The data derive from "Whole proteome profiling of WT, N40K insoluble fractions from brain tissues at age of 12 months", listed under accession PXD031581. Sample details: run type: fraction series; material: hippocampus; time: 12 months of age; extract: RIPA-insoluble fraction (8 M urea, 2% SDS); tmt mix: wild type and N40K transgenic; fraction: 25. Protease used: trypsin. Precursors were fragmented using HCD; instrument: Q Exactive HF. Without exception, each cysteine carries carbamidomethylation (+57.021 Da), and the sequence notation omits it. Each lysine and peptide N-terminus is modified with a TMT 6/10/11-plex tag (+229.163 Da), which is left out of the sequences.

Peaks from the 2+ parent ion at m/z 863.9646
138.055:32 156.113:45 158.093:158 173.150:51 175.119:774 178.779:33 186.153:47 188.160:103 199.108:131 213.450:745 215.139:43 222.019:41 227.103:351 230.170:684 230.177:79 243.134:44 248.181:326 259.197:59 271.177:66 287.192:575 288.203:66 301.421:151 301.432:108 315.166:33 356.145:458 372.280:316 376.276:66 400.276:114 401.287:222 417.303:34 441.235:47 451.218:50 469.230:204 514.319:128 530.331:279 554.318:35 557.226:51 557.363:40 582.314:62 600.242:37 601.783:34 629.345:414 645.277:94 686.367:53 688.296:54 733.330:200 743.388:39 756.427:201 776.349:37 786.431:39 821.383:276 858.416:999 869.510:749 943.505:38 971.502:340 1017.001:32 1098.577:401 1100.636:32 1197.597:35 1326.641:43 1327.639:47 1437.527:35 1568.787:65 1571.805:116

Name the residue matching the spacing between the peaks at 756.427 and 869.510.
The gap comes to 113.083. The residue that fits is leucine or isoleucine (L/I), residue mass 113.084.

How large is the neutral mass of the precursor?
Using (m/z − 1.00728) × 2, the mass is 1725.915 Da.

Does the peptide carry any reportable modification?
Modifications to report: none.

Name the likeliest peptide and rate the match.
GINDGGDLPEELLR, 0.99

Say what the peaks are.
m/z 158.093: y1-17
m/z 175.119: y1
m/z 199.108: internal PE-28
m/z 215.139: internal EL-28
m/z 227.103: internal PE
m/z 230.170: whole tag
m/z 243.134: internal EL
m/z 259.197: a1
m/z 271.177: y2-17
m/z 287.192: b1
m/z 288.203: y2
m/z 356.145: internal PEE
m/z 372.280: a2
m/z 400.276: b2
m/z 401.287: y3
m/z 469.230: internal LPEE
m/z 514.319: b3
m/z 530.331: y4
m/z 582.314: internal PEELL
m/z 629.345: b4
m/z 686.367: b5
m/z 743.388: b6
m/z 756.427: y6
m/z 858.416: b7
m/z 869.510: y7
m/z 943.505: a8
m/z 971.502: b8
m/z 1098.577: y10
m/z 1197.597: b10
m/z 1326.641: b11
m/z 1327.639: y12

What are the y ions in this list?
y1, y2, y3, y4, y6, y7, y10 and y12.

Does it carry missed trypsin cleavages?
Count: 0.

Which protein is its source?
Cytohesin-1 (Cyth1, Q9QX11), residues 220 to 233 (shared; other genes: 1).

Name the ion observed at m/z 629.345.
The peak at m/z 629.345 is b4: the first 4 residues (GIND), charge 1+.